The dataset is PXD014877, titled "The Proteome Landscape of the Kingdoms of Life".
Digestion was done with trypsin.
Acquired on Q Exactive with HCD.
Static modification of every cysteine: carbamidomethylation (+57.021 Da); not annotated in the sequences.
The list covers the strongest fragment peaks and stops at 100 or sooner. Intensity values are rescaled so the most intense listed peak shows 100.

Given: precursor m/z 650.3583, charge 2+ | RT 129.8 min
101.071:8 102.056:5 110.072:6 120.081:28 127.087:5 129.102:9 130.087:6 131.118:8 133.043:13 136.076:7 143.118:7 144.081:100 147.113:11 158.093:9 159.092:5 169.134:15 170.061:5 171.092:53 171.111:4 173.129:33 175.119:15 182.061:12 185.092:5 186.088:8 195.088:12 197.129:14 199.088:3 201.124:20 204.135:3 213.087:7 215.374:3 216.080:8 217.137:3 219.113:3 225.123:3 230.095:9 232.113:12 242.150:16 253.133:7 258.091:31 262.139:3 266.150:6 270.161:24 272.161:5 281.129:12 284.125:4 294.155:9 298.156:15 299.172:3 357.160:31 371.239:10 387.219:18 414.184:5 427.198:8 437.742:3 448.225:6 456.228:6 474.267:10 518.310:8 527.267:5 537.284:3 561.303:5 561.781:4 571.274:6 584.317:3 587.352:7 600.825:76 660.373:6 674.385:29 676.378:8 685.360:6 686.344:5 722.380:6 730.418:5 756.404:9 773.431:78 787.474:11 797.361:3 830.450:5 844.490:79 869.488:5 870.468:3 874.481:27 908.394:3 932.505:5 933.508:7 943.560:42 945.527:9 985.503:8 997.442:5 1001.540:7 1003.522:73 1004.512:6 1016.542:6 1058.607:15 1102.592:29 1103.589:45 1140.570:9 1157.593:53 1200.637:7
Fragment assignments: 175.119 = y1+ +R | 474.267 = y4+ +GIE | 587.352 = y5+ +I | 674.385 = y6+ +S | 787.474 = y7+ +I | 844.490 = y8+ +G | 943.560 = y9+ +V | 1103.589 = y10+ +C | 1200.637 = y11+ +P | 600.825 = y11++ | 197.129 = b2+ +VP | 357.160 = b3+ +C | 456.228 = b4+ +V | 158.093 = y1-NH3+ | 169.134 = a2+ | 414.184 = internal PCVG | 527.267 = internal PCVGI | 102.056 = E immonium | 133.043 = C(cam) immonium
Candidate: VPCVGISIGIER (confident, 99%)
Mods: only the fixed ones; Bond coverage: 9 of 11; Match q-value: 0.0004